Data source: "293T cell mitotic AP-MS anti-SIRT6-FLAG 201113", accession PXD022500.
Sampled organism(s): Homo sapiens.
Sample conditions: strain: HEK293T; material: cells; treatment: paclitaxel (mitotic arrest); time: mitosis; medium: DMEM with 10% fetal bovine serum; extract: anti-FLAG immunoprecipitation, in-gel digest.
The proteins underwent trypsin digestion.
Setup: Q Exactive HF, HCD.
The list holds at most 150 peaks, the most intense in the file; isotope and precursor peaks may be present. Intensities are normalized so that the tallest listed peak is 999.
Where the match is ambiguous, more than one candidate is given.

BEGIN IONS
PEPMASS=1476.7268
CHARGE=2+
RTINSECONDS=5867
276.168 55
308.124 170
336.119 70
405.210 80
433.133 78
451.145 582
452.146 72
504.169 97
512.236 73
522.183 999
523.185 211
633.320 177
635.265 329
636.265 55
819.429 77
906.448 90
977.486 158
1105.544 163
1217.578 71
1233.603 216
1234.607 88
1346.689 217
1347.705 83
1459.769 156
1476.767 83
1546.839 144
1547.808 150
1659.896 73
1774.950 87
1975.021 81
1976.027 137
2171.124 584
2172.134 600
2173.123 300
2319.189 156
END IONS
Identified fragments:
- 522.183: b4
- 2172.134: y20 isotope
- 2171.124: y20
- 451.145: b3
- 635.265: b5
- 2173.123: y20 2nd isotope
- 1346.689: y12
- 1233.603: y11
- 523.185: b4 isotope
- 633.320: y5
- 308.124: a2
- 1105.544: y10
- 977.486: y9
- 1459.769: y13
- 1976.027: y18 isotope
- 504.169: b4-H2O
- 906.448: y8
- 1234.607: y11 isotope
- 1975.021: y18
- 405.210: y3
- 433.133: b3-H2O
- 819.429: y7
- 512.236: int PVAED
- 1659.896: y15
- 452.146: b3 isotope
- 336.119: b2
- 636.265: b5 isotope
- 276.168: y2
Top hit: (+57.02)-DYDALFPVAEDISLLQQASSVLDETR (70%)
Observed mass: 2951.439 Da